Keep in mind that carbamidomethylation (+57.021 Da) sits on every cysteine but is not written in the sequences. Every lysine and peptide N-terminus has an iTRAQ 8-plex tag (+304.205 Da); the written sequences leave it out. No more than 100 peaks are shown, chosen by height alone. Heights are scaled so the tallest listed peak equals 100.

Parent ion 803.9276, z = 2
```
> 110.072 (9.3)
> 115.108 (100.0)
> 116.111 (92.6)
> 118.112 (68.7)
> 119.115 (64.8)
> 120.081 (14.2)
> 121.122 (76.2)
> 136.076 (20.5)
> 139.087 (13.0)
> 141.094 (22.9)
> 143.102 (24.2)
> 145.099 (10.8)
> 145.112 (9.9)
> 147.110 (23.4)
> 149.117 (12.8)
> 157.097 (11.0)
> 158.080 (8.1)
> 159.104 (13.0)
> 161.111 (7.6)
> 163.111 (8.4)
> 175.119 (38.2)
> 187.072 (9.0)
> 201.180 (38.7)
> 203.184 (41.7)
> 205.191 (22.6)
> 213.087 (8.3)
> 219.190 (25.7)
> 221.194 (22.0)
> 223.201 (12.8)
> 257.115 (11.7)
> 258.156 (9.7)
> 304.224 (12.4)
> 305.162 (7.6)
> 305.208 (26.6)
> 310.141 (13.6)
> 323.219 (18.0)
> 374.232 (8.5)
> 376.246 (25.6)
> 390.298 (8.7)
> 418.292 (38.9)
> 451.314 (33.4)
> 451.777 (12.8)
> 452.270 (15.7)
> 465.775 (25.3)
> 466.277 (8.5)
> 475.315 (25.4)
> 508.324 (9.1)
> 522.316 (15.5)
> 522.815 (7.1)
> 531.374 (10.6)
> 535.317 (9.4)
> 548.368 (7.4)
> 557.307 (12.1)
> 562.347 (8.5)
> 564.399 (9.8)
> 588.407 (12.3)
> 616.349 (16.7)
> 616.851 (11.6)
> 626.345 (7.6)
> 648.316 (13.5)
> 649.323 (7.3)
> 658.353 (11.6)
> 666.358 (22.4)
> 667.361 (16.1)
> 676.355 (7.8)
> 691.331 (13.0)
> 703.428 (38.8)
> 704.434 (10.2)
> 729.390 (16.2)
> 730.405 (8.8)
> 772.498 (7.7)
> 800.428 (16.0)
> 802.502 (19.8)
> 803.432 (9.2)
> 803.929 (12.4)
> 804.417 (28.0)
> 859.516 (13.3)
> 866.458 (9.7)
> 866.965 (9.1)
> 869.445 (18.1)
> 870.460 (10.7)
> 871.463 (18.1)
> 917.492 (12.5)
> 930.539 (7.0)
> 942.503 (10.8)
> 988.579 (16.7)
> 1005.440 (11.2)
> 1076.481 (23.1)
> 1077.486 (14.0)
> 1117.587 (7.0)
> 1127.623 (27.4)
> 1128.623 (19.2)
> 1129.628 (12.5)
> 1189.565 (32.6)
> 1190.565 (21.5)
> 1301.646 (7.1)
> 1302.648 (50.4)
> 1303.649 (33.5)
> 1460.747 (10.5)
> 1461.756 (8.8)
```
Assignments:
* 115.108 = reporter
* 116.111 = reporter
* 121.122 = reporter
* 118.112 = reporter
* 119.115 = reporter
* 418.292 = b1
* 175.119 = y1
* 1189.565 = y9
* 1076.481 = y8
* 1190.565 = y9 isotope
* 136.076 = Y immonium
* 1077.486 = y8 isotope
* 648.316 = y4
* 803.929 = precursor^2+
* 1005.440 = y7
* 390.298 = a1
* 305.162 = y2-NH3
* 649.323 = y4 isotope
Suggested sequence: LLANNEYYFR
Estimated probability: 0.99
Alternatives: none
Explained intensity: 34%
Bonds covered: 5 of 9
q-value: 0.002
Cleavage: one end was not made by the enzyme
Residues whose order the peaks leave open: N4-E6, Y7-F9

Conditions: Species sampled: Sus scrofa domesticus. Sample conditions: run type: fraction series; strain: Duroc x Landrace x Large White crossbred; material: longissimus dorsi skeletal muscle; multiplexed diets: control (1.31% lysine), lysine deficiency (0.83% lysine), lysine rescue, pooled reference; fraction: 8. Protease used: trypsin. Peptides were fragmented with HCD and the spectra were recorded on Orbitrap Fusion.